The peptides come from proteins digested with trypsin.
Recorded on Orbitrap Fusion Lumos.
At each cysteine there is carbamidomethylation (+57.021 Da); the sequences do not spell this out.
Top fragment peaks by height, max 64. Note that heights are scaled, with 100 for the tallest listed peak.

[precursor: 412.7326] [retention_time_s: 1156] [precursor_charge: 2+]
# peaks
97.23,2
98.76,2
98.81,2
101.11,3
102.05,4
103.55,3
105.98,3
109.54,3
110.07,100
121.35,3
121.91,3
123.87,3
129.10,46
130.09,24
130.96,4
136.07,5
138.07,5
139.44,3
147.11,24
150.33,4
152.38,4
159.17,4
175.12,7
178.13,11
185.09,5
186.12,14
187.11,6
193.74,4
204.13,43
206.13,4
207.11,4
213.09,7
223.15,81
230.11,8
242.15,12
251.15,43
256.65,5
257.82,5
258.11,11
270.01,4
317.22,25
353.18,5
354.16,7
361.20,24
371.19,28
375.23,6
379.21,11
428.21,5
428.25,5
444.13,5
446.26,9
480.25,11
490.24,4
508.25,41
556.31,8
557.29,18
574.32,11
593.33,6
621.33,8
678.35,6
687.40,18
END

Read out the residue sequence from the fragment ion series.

The precursor at m/z 412.7326, charge 2+, has a neutral mass of 823.451 Da.

y series, read from the C-terminus, starting from water plus a proton (19.018):
y1 147.11: +128.09 = K
y2 204.13: +57.02 = G
y3 317.22: +113.09 = L/I
y4 446.26: +129.04 = E
y5 574.32: +128.06 = Q
y6 687.40: +113.08 = L/I
Delta (MH+ - last y): 137.06 = H

b ladder, starting at 1.007 for a proton, read from the N-terminus:
b2 251.15: +250.14 = a gap that fits H + L/I (order open)
b3 379.21: +128.06 = Q
b4 508.25: +129.04 = E
b5 621.33: +113.08 = L/I
b6 678.35: +57.02 = G
Beyond the last b ion, up to the whole peptide (MH+, less water): 128.10 = K

Peptide match HIQELGK; calc. mass 823.455 Da. The masses do not tell L from I, so that choice is not read from the ladders.

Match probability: 99%
Interpreted peaks: 101.11 is K immonium, 102.05 is E immonium, 110.07 is H immonium, 129.10 is y1-H2O, 130.09 is y1-NH3, 147.11 is y1, 186.12 is y2-H2O, 187.11 is y2-NH3, 204.13 is y2, 223.15 is a2, 230.11 is int. QE-CO, 242.15 is int. IQ, 251.15 is b2, 258.11 is int. QE, 317.22 is y3, 353.18 is int. IQE-H2O, 361.20 is b3-H2O, 371.19 is int. IQE, 379.21 is b3, 428.21 is int. QELG, 428.25 is y4-H2O, 446.26 is y4, 480.25 is a4, 490.24 is b4-H2O, 508.25 is b4, 556.31 is y5-H2O, 557.29 is y5-NH3, 574.32 is y5, 593.33 is a5, 621.33 is b5, 678.35 is b6, 687.40 is y6